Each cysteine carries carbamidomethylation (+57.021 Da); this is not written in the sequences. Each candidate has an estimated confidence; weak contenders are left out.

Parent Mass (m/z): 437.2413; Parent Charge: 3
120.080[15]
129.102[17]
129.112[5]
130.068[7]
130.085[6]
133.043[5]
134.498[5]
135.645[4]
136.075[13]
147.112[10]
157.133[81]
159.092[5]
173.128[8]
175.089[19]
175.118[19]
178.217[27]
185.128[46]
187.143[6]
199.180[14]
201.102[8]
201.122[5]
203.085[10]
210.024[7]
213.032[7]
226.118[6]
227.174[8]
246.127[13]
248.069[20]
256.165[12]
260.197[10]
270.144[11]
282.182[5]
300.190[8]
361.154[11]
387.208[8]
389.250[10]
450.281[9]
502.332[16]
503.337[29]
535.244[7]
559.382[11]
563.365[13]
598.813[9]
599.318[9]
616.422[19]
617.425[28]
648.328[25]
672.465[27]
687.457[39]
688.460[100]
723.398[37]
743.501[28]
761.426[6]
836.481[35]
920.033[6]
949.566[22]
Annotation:
ion	m/z
y1 +R	175.12
y3 +FK	450.28
y4 +I	563.37
y4^2	282.18
y5 +C	723.40
y6 +L	836.48
y7 +L	949.57
y9^2 +SC	598.81
b2 +IS	201.12
b3 +C	361.15
a2	173.13
immonium F	120.08
immonium R	129.11
immonium C(cam)	133.04
y9^2 isotope	599.32
Sequence: ISCLLCIFKR
Confidence: very strong
Not ruled out: none
Mods: only the fixed ones
Theoretical neutral mass: 1308.7046 Da
Share of listed intensity explained: 22%
Protein match: Inositol 1,4,5-trisphosphate-gated calcium channel ITPR1 (ITPR1, Q14643)
Location: 1000-1009
Precursor neutral mass: 1308.702 Da

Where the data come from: The sample originates from Homo sapiens. Enzymatic digestion was performed using trypsin. Instrument = Orbitrap Fusion Lumos.